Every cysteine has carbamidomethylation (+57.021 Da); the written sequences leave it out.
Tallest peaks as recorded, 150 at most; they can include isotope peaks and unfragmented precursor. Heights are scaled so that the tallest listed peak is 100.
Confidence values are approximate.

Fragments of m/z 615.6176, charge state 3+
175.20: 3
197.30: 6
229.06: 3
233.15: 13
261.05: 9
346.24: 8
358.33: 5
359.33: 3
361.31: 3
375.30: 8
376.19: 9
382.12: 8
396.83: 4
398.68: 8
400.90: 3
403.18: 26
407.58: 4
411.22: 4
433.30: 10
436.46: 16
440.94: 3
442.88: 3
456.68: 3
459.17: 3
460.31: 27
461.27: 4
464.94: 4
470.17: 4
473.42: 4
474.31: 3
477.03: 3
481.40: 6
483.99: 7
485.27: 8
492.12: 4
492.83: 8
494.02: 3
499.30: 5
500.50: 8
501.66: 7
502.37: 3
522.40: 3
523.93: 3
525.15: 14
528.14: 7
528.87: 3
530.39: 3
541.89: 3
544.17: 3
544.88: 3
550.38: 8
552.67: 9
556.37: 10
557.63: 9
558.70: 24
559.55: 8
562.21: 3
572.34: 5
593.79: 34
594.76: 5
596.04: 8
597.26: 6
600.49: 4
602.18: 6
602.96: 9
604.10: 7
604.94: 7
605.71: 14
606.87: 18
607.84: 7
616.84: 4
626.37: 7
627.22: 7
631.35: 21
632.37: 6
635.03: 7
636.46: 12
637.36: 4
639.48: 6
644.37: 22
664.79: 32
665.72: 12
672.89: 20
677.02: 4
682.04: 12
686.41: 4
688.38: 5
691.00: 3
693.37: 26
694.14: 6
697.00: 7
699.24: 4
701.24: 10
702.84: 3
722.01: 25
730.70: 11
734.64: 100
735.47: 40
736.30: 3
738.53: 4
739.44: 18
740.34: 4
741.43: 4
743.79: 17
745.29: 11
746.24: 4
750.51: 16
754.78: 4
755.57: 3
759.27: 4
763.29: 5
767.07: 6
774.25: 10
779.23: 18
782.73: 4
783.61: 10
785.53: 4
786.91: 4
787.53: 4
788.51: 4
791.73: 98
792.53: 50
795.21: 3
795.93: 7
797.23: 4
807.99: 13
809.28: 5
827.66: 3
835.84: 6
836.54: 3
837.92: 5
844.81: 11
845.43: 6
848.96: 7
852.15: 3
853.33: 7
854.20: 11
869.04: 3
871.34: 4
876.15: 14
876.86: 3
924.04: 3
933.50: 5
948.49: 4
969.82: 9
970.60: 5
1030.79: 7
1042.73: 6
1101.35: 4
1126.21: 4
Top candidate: GVLDLQHLGS(ph)GGGGGGGGGGR
Confidence: very strong
PTMs: phosphorylation on S10 | Monoisotopic mass: 1843.8326 Da | Matched intensity: 28% | Backbone bonds with an ion: 13 of 20 | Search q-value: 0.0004
Assigned peaks:
664.79 → b(14)++
460.31 → y(6)+
403.18 → y(5)+
693.37 → b(15)++
722.01 → b(16)++ or y(17)-H2O++
644.37 → b(15)-H3PO4++
631.35 → y(9)+
672.89 → b(16)-H3PO4++
739.44 → y(18)-H3PO4++
779.23 → b(18)++ or y(18)-H2O++
750.51 → b(17)++
436.46 → y(13)-H3PO4++
682.04 → y(17)-H3PO4++
636.46 → b(13)++
844.81 → y(19)++
730.70 → y(17)++
745.29 → y(11)+
556.37 → y(8)-H2O+
346.24 → y(4)+
492.83 → y(14)-H3PO4++
626.37 → b(6)+
632.37 → y(9)+ iso1
933.50 → b(9)+
688.38 → y(10)+
786.91 → b(20)-H3PO4++
746.24 → y(11)+ iso1
461.27 → y(6)+ iso1
530.39 → b(11)-H3PO4++
175.20 → y(1)+

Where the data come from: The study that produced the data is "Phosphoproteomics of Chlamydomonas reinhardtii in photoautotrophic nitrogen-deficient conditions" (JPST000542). The study asks which phosphorylation events depend on the kinase TAR1 in Chlamydomonas reinhardtii under photoautotrophic nitrogen-deficient conditions with air containing 5% CO2. Wild type, the tar1-1 mutant and a third line (C1, probably a complemented line) were sampled at 0, 0.5 and 6 h, with four replicates each, for phosphoproteomics. Sample conditions: organism: Chlamydomonas reinhardtii; material: cells; medium: photoautotrophic, nitrogen-deficient, air with 5% CO2. Digestion: trypsin. For these measurements the instrument was LTQ Orbitrap. Low-resolution MS/MS; allow 0.5 m/z on fragment masses.